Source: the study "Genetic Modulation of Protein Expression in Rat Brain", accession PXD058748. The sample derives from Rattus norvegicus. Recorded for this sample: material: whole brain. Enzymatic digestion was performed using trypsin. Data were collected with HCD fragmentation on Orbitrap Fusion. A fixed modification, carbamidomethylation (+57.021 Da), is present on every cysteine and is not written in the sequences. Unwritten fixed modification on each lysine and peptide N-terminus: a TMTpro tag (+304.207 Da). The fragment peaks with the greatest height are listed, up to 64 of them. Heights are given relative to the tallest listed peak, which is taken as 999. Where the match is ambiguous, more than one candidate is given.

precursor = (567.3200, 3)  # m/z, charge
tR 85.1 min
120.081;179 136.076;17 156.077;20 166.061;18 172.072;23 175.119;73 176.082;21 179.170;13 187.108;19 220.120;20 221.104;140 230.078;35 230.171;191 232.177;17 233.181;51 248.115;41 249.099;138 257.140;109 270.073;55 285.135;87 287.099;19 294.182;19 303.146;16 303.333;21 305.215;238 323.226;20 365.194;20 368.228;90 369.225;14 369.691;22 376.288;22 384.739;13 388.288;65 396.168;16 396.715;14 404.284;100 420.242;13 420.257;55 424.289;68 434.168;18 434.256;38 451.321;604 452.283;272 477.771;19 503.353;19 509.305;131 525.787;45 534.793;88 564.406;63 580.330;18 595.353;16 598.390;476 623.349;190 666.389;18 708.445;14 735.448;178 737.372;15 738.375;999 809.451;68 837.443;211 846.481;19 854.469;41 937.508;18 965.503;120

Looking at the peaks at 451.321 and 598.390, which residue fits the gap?
The difference is 147.069, which corresponds to phenylalanine (F), residue mass 147.068.

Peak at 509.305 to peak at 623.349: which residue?
Measured gap 114.044 versus residue mass 114.043: a match to asparagine (N).

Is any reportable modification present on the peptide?
No modification to report.

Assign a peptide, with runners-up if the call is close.
FGNDVQHFK
Posterior probability: 99%

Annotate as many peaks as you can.
b4 (738.375) | y1 (451.321) | y2 (598.390) | b1 (452.283) | cleaved tag (305.215) | b5 (837.443) | b3 (623.349) | imm F (120.081) | y3 (735.448) | b2 (509.305) | b6 (965.503) | internal-HF-CO (257.140) | y3^2+ (368.228) | internal-HF (285.135) | a1 (424.289) | a5 (809.451) | internal-ND (230.078) | internal-GN (172.072) | internal-VQH (365.194) | y4-NH3 (846.481) | internal-GND (287.099) | a6 (937.508) | a3 (595.353)

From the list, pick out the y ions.
y1, y2 and y3.

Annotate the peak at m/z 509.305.
For m/z 509.305, the assignment is b2: the first 2 residues (FG), charge 1+.

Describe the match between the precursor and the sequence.
The calculated m/z equals 567.3186; accordingly, the error equals +2.5 ppm.